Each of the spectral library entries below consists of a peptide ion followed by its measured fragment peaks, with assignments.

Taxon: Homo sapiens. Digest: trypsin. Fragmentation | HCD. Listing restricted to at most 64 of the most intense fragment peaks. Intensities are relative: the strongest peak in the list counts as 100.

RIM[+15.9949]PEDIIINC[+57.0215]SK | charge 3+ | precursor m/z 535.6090
102.055  3 (Imm-E) | 110.072  4 | 120.081  20 | 129.103  33 (y1-H2O+) | 130.087  13 (y1-NH3+) | 132.077  3 | 133.043  3 (Imm-C(cam)) | 136.076  13
141.066  4 | 143.118  3 | 147.113  14 (y1+) | 149.045  22 | 166.087  3 | 167.056  16 | 173.129  7 | 175.119  6
177.070  4 | 197.129  4 | 199.108  8 | 199.181  6 | 201.124  8 | 205.064  7 | 215.082  3 | 215.139  3
216.135  3 (y2-H2O+) | 221.084  7 | 223.064  5 | 225.043  5 | 227.103  8 | 228.134  5 | 234.145  7 (y2+) | 239.095  6
260.139  4 | 260.197  7 | 270.193  5 (b2+) | 275.081  7 | 281.051  33 | 288.135  3 | 299.062  100 | 315.203  4
325.235  4 | 341.018  3 | 342.130  12 (int. PED) | 344.977  18 | 352.134  4 | 353.228  5 (b3-CH4SO+) | 359.029  11 | 388.165  3 (int. INC[+57.0215])
394.175  16 (y3+) | 415.037  28 | 417.228  30 (b3+) | 491.192  7 (y4-NH3+) | 508.219  27 (y4+) | 621.303  31 (y5+) | 622.295  7 | 643.327  4 (b5+)
677.326  3 | 694.352  40 (b6-CH4SO+) | 717.420  8 | 734.386  14 (y6+) | 741.330  3 (b6-NH3+) | 758.350  51 (b6+) | 807.433  7 (b7-CH4SO+) | 871.434  17 (b7+)
Probability correct: 0.99

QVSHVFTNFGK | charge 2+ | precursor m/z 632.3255
110.071  6 (Imm-H) | 120.080  13 (Imm-F) | 129.102  14 (y1-H2O+) | 130.086  6 (y1-NH3+) | 147.112  11 (y1+) | 155.117  3 | 182.128  14 | 183.112  13
186.123  6 (y2-H2O+) | 197.103  3 (int. SH-CO) | 200.138  24 (a2+) | 204.133  25 (y2+) | 210.123  8 (b2-H2O+) | 211.107  3 (b2-NH3+) | 225.097  11 (int. SH) | 228.133  7 (b2+)
237.133  3 (int. HV) | 272.170  3 | 297.154  6 (b3-H2O+) | 315.165  4 (b3+) | 324.165  8 (int. VSH) | 351.201  15 (y3+) | 363.165  3 (int. FTN) | 406.218  3
407.201  11 | 417.185  4 | 434.212  8 (b4-H2O+) | 435.197  20 (b4-NH3+) | 448.219  6 (y4-NH3+) | 452.224  5 (b4+) | 465.245  9 (y4+) | 475.247  11 (y8++)
505.287  2 | 506.271  10 | 518.762  16 (y9++) | 523.297  3 (a5+) | 533.282  9 (b5-H2O+) | 534.266  16 (b5-NH3+) | 551.293  5 (b5+) | 566.291  14 (y5+)
614.315  6 | 614.809  10 | 623.320  58 (prec-H2O++) | 623.815  100 (prec-NH3++) | 680.349  3 (b6-H2O+) | 681.334  8 (b6-NH3+) | 713.358  45 (y6+) | 764.370  5
782.384  3 (b7-NH3+) | 812.426  28 (y7+) | 833.396  3 | 878.410  3 | 895.439  6 (b8-H2O+) | 896.426  11 (b8-NH3+) | 913.446  3 (b8+) | 949.484  12 (y8+)
1018.503  2 (y9-H2O+) | 1019.496  3 (y9-NH3+) | 1036.517  34 (y9+) | 1042.511  3 (b9-H2O+) | 1043.493  7 (b9-NH3+) | 1099.527  4 (b10-H2O+) | 1100.518  5 (b10-NH3+) | 1117.539  3 (b10+)
Probability correct: 0.99

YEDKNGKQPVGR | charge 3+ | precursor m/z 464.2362
101.071  5 (Imm-Q) | 105.443  3 | 108.344  4 | 108.681  4 | 129.102  21 | 134.236  3 | 134.928  3 | 136.075  100 (Imm-Y)
175.117  4 (y1+) | 184.570  3 | 214.634  17 (y4++) | 221.040  3 | 223.044  3 | 223.136  3 | 226.119  4 (int. QP) | 232.139  12 (y2+)
244.128  7 (int. DK) | 265.117  24 (a2+) | 269.658  10 | 293.115  5 (b2+) | 331.209  8 (y3+) | 343.682  3 | 359.159  5 | 360.670  3
396.614  3 | 404.124  3 | 411.233  8 (y4-NH3+) | 421.189  3 | 427.199  5 | 428.260  96 (y4+) | 447.215  3 | 450.357  4
458.880  4 | 460.320  4 | 473.060  3 | 473.716  6 (b8-NH3++) | 482.717  10 | 484.267  5 | 492.783  9 | 539.293  11 (y5-NH3+)
541.781  6 | 544.270  7 | 550.295  17 | 556.318  8 (y5+) | 568.013  4 | 590.327  5 | 597.288  5 | 605.808  10 (y11-NH3++)
606.299  6 | 614.818  18 | 631.289  4 | 672.330  6 | 675.261  3 | 691.619  3 | 702.299  6 | 724.407  4 (y7-NH3+)
741.436  6 (y7+) | 766.336  4 | 783.357  5 | 836.373  9 | 856.455  11 | 857.415  3 | 1020.199  4 | 1294.900  4
Probability correct: 0.90